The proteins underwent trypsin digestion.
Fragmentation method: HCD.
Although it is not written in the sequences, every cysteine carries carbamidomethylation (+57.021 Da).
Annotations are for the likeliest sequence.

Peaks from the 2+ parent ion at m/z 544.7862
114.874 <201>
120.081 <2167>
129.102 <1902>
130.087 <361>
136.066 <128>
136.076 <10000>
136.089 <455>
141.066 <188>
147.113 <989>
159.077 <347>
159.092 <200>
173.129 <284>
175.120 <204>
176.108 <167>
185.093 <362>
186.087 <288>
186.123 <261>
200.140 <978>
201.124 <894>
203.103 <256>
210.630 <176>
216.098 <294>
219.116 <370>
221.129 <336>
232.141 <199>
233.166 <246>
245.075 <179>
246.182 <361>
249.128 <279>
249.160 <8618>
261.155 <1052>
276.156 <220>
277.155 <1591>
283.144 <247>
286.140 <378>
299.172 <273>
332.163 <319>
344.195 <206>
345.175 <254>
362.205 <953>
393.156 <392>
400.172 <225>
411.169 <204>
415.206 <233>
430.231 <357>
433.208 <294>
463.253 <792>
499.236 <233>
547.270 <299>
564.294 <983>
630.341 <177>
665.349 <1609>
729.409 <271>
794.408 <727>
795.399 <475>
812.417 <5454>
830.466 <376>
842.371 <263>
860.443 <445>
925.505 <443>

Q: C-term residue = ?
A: Residue: lysine (K).

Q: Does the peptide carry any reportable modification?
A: No, none to report.

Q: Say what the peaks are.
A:
147.113 y1 +K
261.155 y2 +N
362.205 y3 +T
463.253 y4 +T
665.349 y6 +TT
812.417 y7 +F
925.505 y8 +I
277.155 b2 +YI
129.102 y1-H2O
130.087 y1-NH3
344.195 y3-H2O
345.175 y3-NH3
547.270 y5-NH3
794.408 y7-H2O
249.160 a2
185.093 int TT-H2O
203.103 int TT
216.098 int TN
120.081 imm F
136.076 imm Y

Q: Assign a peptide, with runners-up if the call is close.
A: YIFTTTTNK
ID confidence: firm

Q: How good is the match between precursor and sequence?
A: Error in ppm: +2.6 (calculated m/z 544.7848).

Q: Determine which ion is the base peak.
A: Ion: imm Y. m/z: 136.076. Corresponds to the immonium ion of tyrosine.

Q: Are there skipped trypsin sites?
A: No, none.

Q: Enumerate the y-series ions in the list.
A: y1, y2, y3, y4, y6, y7 and y8.